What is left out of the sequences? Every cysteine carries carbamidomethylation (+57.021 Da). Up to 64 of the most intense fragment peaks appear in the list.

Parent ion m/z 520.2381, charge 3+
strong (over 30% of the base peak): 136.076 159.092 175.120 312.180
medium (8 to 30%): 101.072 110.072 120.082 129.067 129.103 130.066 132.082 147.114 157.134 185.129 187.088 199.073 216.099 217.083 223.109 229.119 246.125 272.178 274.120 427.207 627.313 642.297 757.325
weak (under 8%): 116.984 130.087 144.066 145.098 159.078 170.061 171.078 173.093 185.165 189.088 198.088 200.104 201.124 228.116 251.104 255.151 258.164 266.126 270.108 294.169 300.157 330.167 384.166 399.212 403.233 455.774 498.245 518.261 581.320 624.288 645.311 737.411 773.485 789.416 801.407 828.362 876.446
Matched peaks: 101.072 = a2, 110.072 = imm(H), 129.067 = b2, 145.098 = int. TA-CO, 159.078 = int. AS, 159.092 = imm(W), 173.093 = int. TA, 175.120 = y1, 189.088 = int. DT-CO, 198.088 = b3-H2O, 199.073 = int. DT-H2O, 201.124 = int. ID-CO, 216.099 = b3, 217.083 = int. DT, 229.119 = int. ID, 246.125 = int. SW-CO, 274.120 = int. SW, 294.169 = y2-H2O, 312.180 = y2, 330.167 = int. IDT, 384.166 = b4-H2O, 427.207 = y3, 498.245 = y4, 624.288 = y6-H2O, 642.297 = y6, 757.325 = y7, 828.362 = y8
Assignment: GASWIDTADGSAN(+0.98)HR, 0.99
Elemental formula: C64H95N21O25
Precursor error: +7.5 ppm
Order taken from the database: G1-A2, W4-T7, G10-S11

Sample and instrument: The sample is from Homo sapiens. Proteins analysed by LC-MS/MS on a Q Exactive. Sample details: method: Q Exactive, LC-MS/MS. Enzymatic digestion was performed using trypsin. The fragments were produced by HCD.